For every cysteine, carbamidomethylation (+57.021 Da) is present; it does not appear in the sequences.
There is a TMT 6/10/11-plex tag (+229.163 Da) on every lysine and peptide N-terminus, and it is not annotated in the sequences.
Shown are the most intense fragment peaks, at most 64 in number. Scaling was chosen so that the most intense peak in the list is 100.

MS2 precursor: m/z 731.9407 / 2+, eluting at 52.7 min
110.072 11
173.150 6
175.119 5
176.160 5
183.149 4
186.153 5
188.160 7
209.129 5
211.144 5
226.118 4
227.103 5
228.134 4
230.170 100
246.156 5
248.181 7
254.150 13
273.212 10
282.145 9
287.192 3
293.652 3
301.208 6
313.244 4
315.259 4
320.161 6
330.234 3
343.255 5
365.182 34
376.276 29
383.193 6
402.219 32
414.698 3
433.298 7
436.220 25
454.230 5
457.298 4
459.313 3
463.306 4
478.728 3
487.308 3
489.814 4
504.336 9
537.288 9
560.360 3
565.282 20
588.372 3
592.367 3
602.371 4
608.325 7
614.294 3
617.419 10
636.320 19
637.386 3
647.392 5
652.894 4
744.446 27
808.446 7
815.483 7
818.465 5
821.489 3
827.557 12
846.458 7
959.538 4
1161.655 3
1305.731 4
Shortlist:
1. GDYAPILQK (prob. 0.50)
2. GDYAPIIQK (prob. 0.50)
These differ only by I and L, which have the same mass.
Labelled peaks (best match):
mz,ion
230.170,cleaved tag
402.219,b2+
376.276,y1+
565.282,b3+
636.320,b4+
827.557,y5+
617.419,y3+
504.336,y2+
537.288,a3+
846.458,b6+
608.325,a4+
818.465,a6+
959.538,b7+
287.192,b1+
487.308,y2-NH3+

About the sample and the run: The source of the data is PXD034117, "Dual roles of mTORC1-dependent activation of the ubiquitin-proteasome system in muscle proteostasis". Biological source: Mus musculus. Sample details: material: skeletal muscle. Cleavage enzyme: trypsin. Instrument = Q Exactive HF.